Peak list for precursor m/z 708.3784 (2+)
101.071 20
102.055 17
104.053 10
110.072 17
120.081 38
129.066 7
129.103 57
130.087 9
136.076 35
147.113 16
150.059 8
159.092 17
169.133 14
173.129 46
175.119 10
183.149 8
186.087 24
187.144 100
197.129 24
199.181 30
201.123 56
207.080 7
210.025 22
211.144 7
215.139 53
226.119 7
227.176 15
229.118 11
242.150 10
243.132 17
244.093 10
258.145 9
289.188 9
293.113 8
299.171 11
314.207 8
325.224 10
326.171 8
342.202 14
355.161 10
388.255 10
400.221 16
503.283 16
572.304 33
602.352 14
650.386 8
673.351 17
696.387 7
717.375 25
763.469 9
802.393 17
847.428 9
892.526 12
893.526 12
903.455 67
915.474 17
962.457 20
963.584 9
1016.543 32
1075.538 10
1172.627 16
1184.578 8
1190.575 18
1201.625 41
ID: TLGQIWDVDLQK [0.99]
Modifications: none | Molecular formula: C64H102N16O20 | Theoretical neutral mass: 1414.7456 Da | Precursor error: -2.4 ppm | Intensity explained: 43% | Bonds covered: 8 of 11 | Source protein: Cytoplasmic dynein 1 heavy chain 1 (DYNC1H1, Q14204) | Residues: 1430-1441 | Protein's organism: Homo sapiens | Neutral mass: 1414.742 Da | Order not shown by the fragments: T1-L2, G3-Q4, L10-Q11
Fragment assignments:
y1: 147.113
y3: 388.255
y4: 503.283
y5: 602.352
y6: 717.375
y7: 903.455
y8: 1016.543
y10: 1201.625
b2: 215.139
b4: 400.221
y1-H2O: 129.103
y1-NH3: 130.087
y2-NH3: 258.145
b2-H2O: 197.129
a2: 187.144
LGQ internal: 299.171
immonium Q: 101.071
immonium W: 159.092

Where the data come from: The specimen is from Homo sapiens. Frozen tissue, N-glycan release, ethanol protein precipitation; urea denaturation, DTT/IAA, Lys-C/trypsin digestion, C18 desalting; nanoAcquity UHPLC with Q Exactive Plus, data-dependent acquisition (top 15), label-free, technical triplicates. The sample: material: lung tissue; clinical group: lung adenocarcinoma tumor; method: nanoLC-MS/MS, Q Exactive Plus, data-dependent, label-free. Note that fragmentation was by HCD.